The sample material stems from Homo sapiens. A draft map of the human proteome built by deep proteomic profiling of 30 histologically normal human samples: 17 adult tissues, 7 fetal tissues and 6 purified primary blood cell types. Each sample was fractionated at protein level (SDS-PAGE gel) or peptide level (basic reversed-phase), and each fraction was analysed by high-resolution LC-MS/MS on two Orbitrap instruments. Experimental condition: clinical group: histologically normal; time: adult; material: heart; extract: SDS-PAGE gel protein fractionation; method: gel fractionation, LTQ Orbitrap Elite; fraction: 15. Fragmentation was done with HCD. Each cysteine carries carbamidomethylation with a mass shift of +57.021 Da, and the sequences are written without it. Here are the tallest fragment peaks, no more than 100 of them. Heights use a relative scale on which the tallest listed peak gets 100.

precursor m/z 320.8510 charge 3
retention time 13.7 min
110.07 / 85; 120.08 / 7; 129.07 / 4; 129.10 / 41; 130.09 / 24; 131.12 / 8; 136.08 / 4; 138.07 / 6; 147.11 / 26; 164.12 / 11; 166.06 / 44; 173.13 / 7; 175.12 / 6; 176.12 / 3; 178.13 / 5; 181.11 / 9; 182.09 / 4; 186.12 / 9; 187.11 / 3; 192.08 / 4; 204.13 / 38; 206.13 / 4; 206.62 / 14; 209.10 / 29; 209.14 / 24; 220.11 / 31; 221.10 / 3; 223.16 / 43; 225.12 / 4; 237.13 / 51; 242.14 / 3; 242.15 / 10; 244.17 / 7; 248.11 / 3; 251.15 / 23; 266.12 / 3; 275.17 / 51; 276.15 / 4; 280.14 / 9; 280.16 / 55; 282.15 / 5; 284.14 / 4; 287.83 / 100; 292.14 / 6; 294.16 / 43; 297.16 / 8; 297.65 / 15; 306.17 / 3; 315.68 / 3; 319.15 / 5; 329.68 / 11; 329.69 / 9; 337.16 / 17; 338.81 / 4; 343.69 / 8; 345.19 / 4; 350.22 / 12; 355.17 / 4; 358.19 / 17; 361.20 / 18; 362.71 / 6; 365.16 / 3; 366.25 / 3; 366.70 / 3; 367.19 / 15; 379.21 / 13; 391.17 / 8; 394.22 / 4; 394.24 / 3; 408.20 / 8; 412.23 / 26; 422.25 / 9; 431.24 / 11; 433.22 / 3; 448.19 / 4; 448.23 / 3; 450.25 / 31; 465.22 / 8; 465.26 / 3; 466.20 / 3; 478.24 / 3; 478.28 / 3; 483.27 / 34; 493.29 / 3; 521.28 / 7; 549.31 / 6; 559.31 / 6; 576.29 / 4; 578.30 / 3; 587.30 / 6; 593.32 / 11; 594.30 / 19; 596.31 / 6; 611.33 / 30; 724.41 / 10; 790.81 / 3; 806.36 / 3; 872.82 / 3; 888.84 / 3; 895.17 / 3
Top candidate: VHIQAHAGK [firm]
Chemical formula: C42H69N15O11 | Calculated monoisotopic mass: 959.5301 Da | Precursor error: +1.1 ppm | Explained intensity: 55% | Protein: Gamma-sarcoglycan (SGCG, Q13326) | Species: Homo sapiens | Precursor neutral mass: 959.531 Da
Fragment ions: 147.11 y1+ | 204.13 y2+ | 275.17 y3+ | 412.23 y4+ | 206.62 y4++ | 483.27 y5+ | 242.14 y5++ | 611.33 y6+ | 306.17 y6++ | 724.41 y7+ | 362.71 y7++ | 431.24 y8++ | 287.83 y8+++ | 237.13 b2+ | 350.22 b3+ | 478.28 b4+ | 549.31 b5+ | 343.69 b6++ | 379.21 b7++ | 129.10 y1-H2O+ | 130.09 y1-NH3+ | 186.12 y2-H2O+ | 187.11 y2-NH3+ | 394.22 y4-H2O+ | 594.30 y6-NH3+ | 297.65 y6-NH3++ | 209.14 a2+ | 266.12 internal HAG | 280.14 internal AHA | 337.16 internal QAH | 408.20 internal QAHA | 450.25 internal HIQA | 110.07 immonium H